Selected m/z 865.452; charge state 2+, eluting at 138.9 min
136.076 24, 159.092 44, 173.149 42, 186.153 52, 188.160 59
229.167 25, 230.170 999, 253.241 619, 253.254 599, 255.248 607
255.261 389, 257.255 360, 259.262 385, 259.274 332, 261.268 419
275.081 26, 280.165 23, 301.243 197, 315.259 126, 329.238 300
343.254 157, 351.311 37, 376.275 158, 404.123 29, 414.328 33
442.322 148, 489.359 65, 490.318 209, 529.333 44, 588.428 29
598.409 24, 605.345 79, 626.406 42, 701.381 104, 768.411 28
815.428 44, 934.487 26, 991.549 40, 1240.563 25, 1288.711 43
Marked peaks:
376.275: y1 +K(tmt)
490.318: y2 +N
605.345: y3 +N(deam)
768.411: y4 +Y
343.254: b1 +(tmt)-L
529.333: b2 +W
701.381: b4 +GD
815.428: b5 +N
315.259: a1
136.076: imm Y
159.092: imm W
230.170: cleaved tag
Peptide call: (tmt)-LWGDNFYN(deam)NK(tmt) 90%
Molecular formula: C75[13C]8H118N16[15N]2O22
Theoretical neutral mass: 1728.8877 Da
Bonds covered: 8 of 9
From protein: Elongation factor 2 (MGAL_10B026869, A0A8B6EYD8)
Organism: Mytilus galloprovincialis
Observed mass: 1728.889 Da

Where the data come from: Organism(s): Mytilus galloprovincialis. Sample conditions: material: oocytes; multiplexed conditions: seawater control, DMSO 1.5 M, ethylene glycol 1.5 M, each cryoprotectant with flash freezing or monitored slow freezing; fraction: 5. Digestion was done with trypsin. The instrument in this experiment was LTQ Orbitrap Elite.